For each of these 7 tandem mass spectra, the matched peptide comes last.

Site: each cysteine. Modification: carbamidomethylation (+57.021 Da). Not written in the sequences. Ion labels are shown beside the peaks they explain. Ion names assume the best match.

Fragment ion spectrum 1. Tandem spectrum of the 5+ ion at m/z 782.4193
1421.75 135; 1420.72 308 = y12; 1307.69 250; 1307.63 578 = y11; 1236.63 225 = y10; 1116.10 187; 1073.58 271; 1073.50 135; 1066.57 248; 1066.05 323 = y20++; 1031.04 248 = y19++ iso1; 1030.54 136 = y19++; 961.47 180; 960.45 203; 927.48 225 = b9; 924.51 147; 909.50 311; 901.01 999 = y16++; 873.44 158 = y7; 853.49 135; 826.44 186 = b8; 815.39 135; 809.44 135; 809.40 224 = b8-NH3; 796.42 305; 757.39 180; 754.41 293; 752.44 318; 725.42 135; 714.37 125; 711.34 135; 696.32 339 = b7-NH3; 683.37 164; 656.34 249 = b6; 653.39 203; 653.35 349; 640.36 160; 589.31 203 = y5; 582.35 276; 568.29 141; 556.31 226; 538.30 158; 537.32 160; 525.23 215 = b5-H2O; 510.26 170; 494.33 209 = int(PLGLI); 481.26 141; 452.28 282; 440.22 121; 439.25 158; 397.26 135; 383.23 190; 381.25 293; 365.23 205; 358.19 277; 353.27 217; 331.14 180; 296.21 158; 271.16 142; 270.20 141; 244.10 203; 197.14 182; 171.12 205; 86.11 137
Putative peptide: VAENELGITPVVSAQAVVAGSDPLGLIAYLSHFHSAFK
Estimated confidence: good
Other possibilities: none in contention

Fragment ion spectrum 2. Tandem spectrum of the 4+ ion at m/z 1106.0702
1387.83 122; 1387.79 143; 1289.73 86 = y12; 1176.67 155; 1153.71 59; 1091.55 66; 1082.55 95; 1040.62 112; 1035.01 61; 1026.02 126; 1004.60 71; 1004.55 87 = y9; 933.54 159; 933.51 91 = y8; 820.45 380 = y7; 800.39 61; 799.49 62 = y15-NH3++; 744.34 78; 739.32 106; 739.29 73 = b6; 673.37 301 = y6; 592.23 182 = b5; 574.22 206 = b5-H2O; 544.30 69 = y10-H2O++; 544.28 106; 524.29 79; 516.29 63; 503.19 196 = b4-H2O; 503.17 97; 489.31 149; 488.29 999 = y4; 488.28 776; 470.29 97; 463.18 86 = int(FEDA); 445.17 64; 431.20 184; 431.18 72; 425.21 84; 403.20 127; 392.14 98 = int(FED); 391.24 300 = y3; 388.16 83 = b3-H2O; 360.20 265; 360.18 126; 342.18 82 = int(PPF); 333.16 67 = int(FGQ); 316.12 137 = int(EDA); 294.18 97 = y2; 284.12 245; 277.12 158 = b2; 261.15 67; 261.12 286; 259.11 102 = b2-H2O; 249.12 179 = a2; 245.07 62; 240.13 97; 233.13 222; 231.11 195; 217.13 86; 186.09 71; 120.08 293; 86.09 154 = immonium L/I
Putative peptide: EFEDAFPADFIAEGIDQTRGWFYTLLVLATALFGQPPFK
Estimated confidence: good
Other possibilities: none in contention

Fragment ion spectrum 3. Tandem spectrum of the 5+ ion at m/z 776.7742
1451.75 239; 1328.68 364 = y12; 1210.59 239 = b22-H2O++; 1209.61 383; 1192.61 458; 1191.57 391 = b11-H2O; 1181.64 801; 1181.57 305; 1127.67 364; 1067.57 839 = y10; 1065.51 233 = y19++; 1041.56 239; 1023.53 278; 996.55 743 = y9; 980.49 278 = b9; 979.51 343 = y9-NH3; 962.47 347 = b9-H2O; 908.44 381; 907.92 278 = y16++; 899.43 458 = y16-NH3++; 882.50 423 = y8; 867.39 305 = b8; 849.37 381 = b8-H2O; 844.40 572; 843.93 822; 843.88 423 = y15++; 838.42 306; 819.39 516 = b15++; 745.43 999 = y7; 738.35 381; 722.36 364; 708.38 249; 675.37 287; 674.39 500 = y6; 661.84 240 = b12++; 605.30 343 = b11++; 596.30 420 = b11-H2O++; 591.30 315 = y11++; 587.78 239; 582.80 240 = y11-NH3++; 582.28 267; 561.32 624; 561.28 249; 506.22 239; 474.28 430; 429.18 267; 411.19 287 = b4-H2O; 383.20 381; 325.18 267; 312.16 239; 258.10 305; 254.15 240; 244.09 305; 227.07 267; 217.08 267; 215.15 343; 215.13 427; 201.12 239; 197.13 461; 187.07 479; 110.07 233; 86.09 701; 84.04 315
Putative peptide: EIGEATEHLTQLEADLTDVQDENFNANHALSGLER
Estimated confidence: good
Other possibilities: none in contention

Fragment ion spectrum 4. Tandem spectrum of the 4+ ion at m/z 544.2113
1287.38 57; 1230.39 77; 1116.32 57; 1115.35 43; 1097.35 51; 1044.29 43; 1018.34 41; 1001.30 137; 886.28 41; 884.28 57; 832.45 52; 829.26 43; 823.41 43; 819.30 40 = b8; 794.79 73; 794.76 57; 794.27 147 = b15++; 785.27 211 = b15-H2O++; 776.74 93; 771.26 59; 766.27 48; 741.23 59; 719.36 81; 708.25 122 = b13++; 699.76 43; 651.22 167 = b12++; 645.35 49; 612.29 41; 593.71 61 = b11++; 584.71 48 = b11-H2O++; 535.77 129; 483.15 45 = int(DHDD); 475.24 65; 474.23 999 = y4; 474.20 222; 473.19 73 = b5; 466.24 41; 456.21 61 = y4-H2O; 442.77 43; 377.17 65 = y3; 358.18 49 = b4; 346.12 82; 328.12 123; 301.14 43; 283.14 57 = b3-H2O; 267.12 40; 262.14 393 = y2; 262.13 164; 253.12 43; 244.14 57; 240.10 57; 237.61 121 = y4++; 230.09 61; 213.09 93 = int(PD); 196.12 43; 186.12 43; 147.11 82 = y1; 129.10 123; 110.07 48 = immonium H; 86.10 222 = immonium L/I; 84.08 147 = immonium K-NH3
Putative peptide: DGKGDACDHDDDNDGIPDDK
Estimated confidence: firm
Other possibilities: none in contention

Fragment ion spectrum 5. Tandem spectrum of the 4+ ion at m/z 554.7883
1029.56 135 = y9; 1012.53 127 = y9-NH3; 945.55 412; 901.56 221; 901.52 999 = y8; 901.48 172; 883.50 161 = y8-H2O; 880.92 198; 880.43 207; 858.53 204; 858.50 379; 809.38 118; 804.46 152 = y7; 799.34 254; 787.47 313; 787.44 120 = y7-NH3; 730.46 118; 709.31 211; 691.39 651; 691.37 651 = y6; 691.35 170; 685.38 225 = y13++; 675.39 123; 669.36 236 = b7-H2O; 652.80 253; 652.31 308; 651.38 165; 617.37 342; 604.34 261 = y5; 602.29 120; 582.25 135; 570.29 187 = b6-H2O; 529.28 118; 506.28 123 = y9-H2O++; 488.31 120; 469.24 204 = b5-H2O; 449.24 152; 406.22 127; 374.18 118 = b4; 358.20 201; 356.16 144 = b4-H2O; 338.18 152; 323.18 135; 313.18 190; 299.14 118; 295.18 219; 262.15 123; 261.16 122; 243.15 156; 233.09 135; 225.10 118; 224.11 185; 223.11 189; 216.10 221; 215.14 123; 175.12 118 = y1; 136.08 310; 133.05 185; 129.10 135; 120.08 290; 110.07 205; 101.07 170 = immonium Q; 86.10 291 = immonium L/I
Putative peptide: GSQTLTVCPGSVQPLSSQTLR
Estimated confidence: good
Other possibilities: none in contention

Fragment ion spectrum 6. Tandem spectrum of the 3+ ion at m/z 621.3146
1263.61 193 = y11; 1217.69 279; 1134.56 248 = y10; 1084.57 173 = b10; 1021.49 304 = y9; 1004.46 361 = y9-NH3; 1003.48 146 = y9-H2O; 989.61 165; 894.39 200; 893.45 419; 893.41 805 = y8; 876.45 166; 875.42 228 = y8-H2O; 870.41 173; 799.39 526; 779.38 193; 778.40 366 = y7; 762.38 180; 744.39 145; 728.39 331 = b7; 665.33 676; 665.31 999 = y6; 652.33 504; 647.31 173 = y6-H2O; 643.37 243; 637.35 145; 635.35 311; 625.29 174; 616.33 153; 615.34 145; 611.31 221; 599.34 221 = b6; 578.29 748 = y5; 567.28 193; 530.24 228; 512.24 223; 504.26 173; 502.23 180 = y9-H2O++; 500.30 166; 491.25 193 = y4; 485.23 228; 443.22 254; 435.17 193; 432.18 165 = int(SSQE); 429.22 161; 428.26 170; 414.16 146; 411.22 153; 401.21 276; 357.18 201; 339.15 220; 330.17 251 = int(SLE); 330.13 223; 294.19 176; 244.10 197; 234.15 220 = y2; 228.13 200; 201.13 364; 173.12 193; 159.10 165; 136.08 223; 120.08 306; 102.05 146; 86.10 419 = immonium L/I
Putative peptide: VVSLEAELQDISSQESK
Estimated confidence: firm
Other possibilities: none in contention

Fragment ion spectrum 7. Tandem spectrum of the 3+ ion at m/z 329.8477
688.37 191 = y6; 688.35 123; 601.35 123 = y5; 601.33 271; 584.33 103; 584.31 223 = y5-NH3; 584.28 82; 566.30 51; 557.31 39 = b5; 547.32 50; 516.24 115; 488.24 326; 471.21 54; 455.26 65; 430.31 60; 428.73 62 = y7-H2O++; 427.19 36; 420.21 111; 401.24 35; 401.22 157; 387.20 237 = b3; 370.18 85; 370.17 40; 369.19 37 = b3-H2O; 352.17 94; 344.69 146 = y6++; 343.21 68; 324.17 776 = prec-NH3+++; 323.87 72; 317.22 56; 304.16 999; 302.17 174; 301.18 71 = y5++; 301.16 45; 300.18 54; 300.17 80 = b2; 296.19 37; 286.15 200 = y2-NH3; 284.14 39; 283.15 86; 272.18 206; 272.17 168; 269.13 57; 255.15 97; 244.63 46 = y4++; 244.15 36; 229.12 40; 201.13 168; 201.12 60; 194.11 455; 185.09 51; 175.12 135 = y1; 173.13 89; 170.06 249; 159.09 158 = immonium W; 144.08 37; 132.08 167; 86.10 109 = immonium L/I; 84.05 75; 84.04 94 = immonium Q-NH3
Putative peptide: LWSLGQQR
Estimated confidence: good
Other possibilities: none in contention

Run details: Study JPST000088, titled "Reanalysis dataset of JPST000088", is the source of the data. Sample: Homo sapiens. Raw data were re-searched with three search engines and a combined score under target-decoy FDR control. Runs are repeated analyses of the same fibroblast line, with no experimental groups. Peptides were produced with trypsin as the protease. For these measurements the instrument was TripleTOF 5600.